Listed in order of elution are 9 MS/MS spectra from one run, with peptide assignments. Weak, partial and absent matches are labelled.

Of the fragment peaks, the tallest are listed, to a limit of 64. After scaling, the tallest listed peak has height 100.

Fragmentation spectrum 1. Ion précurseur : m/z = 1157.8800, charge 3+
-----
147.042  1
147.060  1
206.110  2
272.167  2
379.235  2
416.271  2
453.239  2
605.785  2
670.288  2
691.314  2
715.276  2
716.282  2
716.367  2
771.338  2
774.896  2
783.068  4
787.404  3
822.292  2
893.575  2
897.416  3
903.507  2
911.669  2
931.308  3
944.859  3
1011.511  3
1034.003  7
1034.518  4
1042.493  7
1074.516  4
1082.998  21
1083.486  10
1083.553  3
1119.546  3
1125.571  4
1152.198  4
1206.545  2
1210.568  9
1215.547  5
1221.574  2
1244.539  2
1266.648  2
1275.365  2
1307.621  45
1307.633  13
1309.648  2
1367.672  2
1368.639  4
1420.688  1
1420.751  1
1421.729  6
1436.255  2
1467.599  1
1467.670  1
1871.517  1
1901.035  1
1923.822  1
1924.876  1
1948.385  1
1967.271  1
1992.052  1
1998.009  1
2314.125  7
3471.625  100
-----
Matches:
#1 S(+79.97)PEHALFTKPVYDQTEQLPPAPWETQEPR, 0.50
#2 other, 0.50
Labelled peaks: {"y2": 272.17, "y10^2": 605.79, "b6": 715.28, "y13^2": 774.90, "b18-98^2": 1034.00, "y8": 1042.49, "b18^2": 1083.00, "precursor-17^3": 1152.20, "b21-18^2": 1206.55, "y10": 1210.57, "b21^2": 1215.55, "y11": 1307.63, "y12": 1420.69, "b16": 1923.82}

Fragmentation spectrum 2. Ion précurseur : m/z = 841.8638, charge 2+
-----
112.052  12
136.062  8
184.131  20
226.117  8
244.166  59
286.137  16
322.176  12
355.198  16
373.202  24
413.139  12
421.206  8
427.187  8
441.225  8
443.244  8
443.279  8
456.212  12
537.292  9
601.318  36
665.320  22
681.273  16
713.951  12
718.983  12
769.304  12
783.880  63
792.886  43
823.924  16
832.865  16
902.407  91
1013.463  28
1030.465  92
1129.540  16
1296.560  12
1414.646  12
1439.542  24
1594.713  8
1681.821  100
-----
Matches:
#1 GIDTS(+79.97)VQGEDEVEPK, 0.60
#2 GIDT(+79.97)SVQGEDEVEPK, 0.40
Positional isomers that this scan does not fully resolve.
Labelled peaks (best match): {"y2": 244.17, "b3": 286.14, "y3-18": 355.20, "y3": 373.20, "b5-98": 456.21, "y5": 601.32, "precursor-98^2": 792.89, "precursor-18^2": 832.87, "y8": 902.41, "y9": 1030.47, "y10": 1129.54, "y11": 1296.56, "y13-98": 1414.65, "b13": 1439.54}

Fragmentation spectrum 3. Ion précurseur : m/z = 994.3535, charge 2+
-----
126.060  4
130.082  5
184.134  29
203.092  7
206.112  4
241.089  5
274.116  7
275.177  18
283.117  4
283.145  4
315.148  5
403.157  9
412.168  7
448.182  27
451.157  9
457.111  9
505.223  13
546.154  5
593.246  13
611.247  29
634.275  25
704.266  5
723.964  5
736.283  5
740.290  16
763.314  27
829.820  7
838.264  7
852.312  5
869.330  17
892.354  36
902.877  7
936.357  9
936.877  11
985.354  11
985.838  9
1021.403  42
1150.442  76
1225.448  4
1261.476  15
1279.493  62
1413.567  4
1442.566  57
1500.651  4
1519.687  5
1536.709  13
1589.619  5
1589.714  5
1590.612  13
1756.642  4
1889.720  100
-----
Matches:
#1 SSGS(+79.97)FYEEEEEEDDGAK, 0.60
#2 S(+79.97)SGSFYEEEEEEDDGAK, 0.30
#3 SS(+79.97)GSFYEEEEEEDDGAK, 0.10
Positional isomers that this scan does not fully resolve.
Labelled peaks (best match): {"b5-98": 448.18, "y5": 505.22, "b5": 546.15, "b6-98": 611.25, "y6": 634.28, "b7-98": 740.29, "y7": 763.31, "y14-98^2": 829.82, "b7": 838.26, "b8-98": 869.33, "y8": 892.35, "precursor-18^2": 985.35, "precursor-17^2": 985.84, "y9": 1021.40, "y10": 1150.44, "y11-18": 1261.48, "y11": 1279.49, "y12": 1442.57, "y13": 1589.62, "y14": 1756.64}

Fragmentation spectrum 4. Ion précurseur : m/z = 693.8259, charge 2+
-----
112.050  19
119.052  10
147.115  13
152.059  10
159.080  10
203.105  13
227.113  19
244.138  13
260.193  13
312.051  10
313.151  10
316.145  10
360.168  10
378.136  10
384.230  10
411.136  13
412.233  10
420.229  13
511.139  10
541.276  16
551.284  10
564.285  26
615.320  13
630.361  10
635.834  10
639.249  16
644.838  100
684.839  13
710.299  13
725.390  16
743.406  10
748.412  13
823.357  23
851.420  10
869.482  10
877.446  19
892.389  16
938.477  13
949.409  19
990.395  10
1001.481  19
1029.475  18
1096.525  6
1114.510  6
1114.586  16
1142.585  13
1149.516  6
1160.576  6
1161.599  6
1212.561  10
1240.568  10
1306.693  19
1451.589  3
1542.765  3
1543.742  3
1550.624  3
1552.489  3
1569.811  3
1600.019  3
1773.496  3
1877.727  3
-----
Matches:
#1 SRS(+79.97)VEALSGC(+57.02)LK, 0.90
#2 S(+79.97)RSVEALSGC(+57.02)LK, 0.10
Positional isomers that this scan does not fully resolve.
Molecular formula: C53H96N17O22PS
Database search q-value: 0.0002
Residues the ladder does not order: S1-R2, S8-G9
Labelled peaks (best match): {"y1": 147.12, "b2-17": 227.11, "b2": 244.14, "y2": 260.19, "b3": 411.14, "b4-98": 412.23, "y3": 420.23, "b5-98": 541.28, "y5": 564.29, "b5": 639.25, "precursor-98^2": 644.84, "b6": 710.30, "b7-98": 725.39, "y7": 748.41, "b7": 823.36, "y8": 877.45, "b8-18": 892.39, "b9-18": 949.41, "b10-98": 1029.48, "b11-98": 1142.59}

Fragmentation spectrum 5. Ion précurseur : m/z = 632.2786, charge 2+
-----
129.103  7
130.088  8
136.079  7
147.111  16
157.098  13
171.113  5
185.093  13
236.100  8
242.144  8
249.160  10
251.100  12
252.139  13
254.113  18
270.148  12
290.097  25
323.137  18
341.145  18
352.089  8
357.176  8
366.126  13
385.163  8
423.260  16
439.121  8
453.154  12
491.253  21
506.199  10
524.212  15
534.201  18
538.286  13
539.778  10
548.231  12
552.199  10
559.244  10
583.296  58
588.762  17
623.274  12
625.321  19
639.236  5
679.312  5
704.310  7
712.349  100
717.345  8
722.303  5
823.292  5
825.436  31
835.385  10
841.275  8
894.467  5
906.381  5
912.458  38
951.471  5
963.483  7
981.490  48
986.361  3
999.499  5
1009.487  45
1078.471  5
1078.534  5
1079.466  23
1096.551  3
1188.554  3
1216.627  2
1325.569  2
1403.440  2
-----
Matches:
#1 SPS(+79.97)SLSSDYIK, 0.95
Molecular formula: C51H83N12O23P
Residues the ladder does not order: Y9-I10
Labelled peaks: {"y1-18": 129.10, "y1-17": 130.09, "y1": 147.11, "a2": 157.10, "b2": 185.09, "b3-98": 254.11, "SSD internal": 290.10, "b4-98": 341.15, "b3": 352.09, "SDY internal": 366.13, "y3": 423.26, "b4": 439.12, "y9-98^2": 491.25, "a5": 524.21, "b5-18": 534.20, "y4": 538.29, "y10-98^2": 539.78, "b5": 552.20, "precursor-98^2": 583.30, "y10^2": 588.76, "precursor-18^2": 623.27, "y5": 625.32, "b6": 639.24, "y6": 712.35, "b8-18": 823.29, "y7": 825.44, "y8-18": 894.47, "b9-98": 906.38, "y8": 912.46, "y9-98": 981.49, "b9-18": 986.36, "y10-98": 1078.53, "y9": 1079.47}

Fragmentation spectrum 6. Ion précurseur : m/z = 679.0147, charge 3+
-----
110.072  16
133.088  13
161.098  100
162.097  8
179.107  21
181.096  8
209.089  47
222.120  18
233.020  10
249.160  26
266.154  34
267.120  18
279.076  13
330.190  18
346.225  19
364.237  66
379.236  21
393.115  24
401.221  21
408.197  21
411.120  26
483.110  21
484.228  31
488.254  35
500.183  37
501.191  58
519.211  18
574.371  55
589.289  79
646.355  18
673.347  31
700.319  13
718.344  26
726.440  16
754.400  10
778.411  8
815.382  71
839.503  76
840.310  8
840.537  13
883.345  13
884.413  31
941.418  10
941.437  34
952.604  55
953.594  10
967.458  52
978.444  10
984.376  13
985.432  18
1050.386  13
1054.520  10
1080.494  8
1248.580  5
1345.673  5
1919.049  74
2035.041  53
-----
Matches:
#1 LIHPLPPAITS(+79.97)PETSPER, 0.98
Molecular formula: C88H144N23O30P
Residues the ladder does not order: L1-H3, P4-L5, P6-A8, T10-S11, P16-R18
Labelled peaks: {"immonium H": 110.07, "b3-18": 346.23, "b3": 364.24, "LPPA internal": 379.24, "y3": 401.22, "y7^2": 408.20, "y4": 488.25, "b5": 574.37, "y5": 589.29, "precursor-98^3": 646.36, "precursor-17^3": 673.35, "y6-18": 700.32, "y6": 718.34, "y7": 815.38, "b8": 839.50, "y8-98": 884.41, "b9": 952.60, "precursor": 2035.04}

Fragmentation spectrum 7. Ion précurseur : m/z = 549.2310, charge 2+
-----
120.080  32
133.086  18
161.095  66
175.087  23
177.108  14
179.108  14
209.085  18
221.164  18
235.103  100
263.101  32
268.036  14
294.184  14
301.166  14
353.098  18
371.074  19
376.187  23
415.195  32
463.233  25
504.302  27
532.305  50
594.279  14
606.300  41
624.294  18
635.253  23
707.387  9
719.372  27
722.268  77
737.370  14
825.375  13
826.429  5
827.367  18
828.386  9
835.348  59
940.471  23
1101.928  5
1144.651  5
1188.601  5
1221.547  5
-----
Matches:
#1 DFLSSSS(+79.97)FK, 0.55
#2 DFLSSS(+79.97)SFK, 0.20
#3 DFLSS(+79.97)SSFK, 0.15
#4 DFLS(+79.97)SSSFK, 0.05
Positional isomers that this scan does not fully resolve.
Labelled peaks (best match): {"immonium F": 120.08, "a2": 235.10, "b2": 263.10, "y2": 294.18, "b3": 376.19, "y6-98": 624.29, "y5": 635.25, "y6": 722.27, "y7-98": 737.37, "y7": 835.35}

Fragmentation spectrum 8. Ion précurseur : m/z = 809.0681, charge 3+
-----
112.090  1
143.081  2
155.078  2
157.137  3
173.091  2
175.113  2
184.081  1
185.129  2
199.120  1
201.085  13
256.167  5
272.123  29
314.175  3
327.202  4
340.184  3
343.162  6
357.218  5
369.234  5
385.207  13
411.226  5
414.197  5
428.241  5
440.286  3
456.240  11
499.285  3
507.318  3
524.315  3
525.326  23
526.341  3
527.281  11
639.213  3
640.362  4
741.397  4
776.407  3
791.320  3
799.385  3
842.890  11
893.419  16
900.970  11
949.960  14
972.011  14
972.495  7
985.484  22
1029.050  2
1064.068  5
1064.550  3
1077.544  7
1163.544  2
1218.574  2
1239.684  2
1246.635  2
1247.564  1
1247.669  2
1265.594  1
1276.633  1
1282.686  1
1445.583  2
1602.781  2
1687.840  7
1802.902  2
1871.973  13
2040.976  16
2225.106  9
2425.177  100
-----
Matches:
#1 AEALAALTSAFNSSPSSKS(+79.97)PPRR, 0.50
#2 AEALAALTSAFNSS(+79.97)PSSKSPPRR, 0.20
#3 AEALAALTSAFNSSPSS(+79.97)KSPPRR, 0.10
#4 AEALAALTSAFNSSPS(+79.97)SKSPPRR, 0.05
#5 other, 0.15
Positional isomers that this scan does not fully resolve.
Labelled peaks (best match): {"AA internal": 143.08, "a2": 173.09, "AL internal": 185.13, "b2": 201.09, "ALA internal": 256.17, "b3": 272.12, "ALAA internal": 327.20, "b4": 385.21, "b5": 456.24, "a6": 499.29, "y4": 525.33, "b6": 527.28, "b7": 640.36, "precursor-98^3": 776.41, "y14^2": 799.39, "y15^2": 842.89, "y16^2": 893.42, "y17-98^2": 900.97, "y17^2": 949.96, "y19-98^2": 972.01, "y18^2": 985.48, "y21-98^2": 1064.07, "y20^2": 1077.54, "y11": 1265.59, "y16-98": 1687.84, "b19-98": 1802.90, "y18-98": 1871.97, "y19": 2040.98, "y21": 2225.11, "precursor": 2425.18}

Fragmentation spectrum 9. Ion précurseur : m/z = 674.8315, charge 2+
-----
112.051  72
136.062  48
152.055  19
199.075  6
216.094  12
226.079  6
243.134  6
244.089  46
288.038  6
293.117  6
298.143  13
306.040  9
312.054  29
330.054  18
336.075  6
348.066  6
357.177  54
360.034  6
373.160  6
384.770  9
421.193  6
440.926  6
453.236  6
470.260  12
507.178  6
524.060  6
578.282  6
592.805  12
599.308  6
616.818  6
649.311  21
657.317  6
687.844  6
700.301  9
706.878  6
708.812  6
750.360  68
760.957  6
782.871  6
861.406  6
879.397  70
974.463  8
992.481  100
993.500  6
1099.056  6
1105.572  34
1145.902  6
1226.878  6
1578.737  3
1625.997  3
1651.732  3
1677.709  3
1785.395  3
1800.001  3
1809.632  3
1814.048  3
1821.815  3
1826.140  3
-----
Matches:
#1 NEILETSNTAEK, 0.90
Molecular formula: C55H93N15O24
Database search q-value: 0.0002
Residues the ladder does not order: N1-E2, S7-K12
Labelled peaks: {"a2": 216.09, "b2-18": 226.08, "EI internal": 243.13, "b2": 244.09, "b3": 357.18, "b4-17": 453.24, "b4": 470.26, "b5": 599.31, "y6": 649.31, "y7": 750.36, "y8-18": 861.41, "y8": 879.40, "y9-18": 974.46, "y9": 992.48, "y10": 1105.57}

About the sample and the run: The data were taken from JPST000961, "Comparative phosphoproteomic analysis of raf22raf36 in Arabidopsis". Sampled organism(s): Arabidopsis thaliana. The digest was prepared with trypsin. Mass spectrometer used: TripleTOF 5600.